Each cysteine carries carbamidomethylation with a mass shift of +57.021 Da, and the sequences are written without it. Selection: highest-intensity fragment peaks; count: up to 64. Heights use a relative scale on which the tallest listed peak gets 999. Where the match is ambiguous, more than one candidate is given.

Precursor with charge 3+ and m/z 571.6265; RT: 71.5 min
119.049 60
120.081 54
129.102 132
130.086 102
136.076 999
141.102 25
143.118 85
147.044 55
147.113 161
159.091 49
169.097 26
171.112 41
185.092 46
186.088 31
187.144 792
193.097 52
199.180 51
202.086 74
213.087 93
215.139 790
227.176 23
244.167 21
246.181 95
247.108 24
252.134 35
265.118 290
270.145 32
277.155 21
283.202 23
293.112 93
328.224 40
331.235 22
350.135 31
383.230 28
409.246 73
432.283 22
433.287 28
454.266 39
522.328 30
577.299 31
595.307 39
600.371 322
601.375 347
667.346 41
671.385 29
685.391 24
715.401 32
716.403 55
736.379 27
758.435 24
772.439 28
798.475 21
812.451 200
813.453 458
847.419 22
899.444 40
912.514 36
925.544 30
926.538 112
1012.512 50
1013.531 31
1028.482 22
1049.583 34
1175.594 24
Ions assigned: 129.102 = y1-H2O; 130.086 = y1-NH3; 136.076 = imm. Y; 147.113 = y1; 246.181 = y2; 265.118 = a2; 293.112 = b2; 350.135 = b3; 409.246 = y3; 522.328 = y4; 685.391 = y5; 798.475 = y6; 912.514 = y7; 1028.482 = b9; 1049.583 = y8
Rank 1: YEGINSHNLYLYVK
Confidence: confident, 99%
Modifications: none
Elemental formula: C80H117N19O23
Theoretical neutral mass: 1711.8570 Da
Share of listed intensity explained: 32%
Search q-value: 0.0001
From protein: Large ribosomal subunit protein uL4 (rplD, Q9ZJR5)
Location: 23-36
Taxon: Helicobacter pylori
Order taken from the database: Y1-E2, I4-S6
Probably co-isolated: TLLPDPATLAK/2 at m/z 570.34, with 215.139 = b2; 328.224 = b3; 331.235 = y3; 432.283 = y4; 600.371 = y6; 715.401 = y7; 812.451 = y8

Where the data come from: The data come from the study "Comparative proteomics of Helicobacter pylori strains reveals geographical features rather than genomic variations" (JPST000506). Experimental condition: organism: Helicobacter pylori. Proteins were proteolysed with trypsin.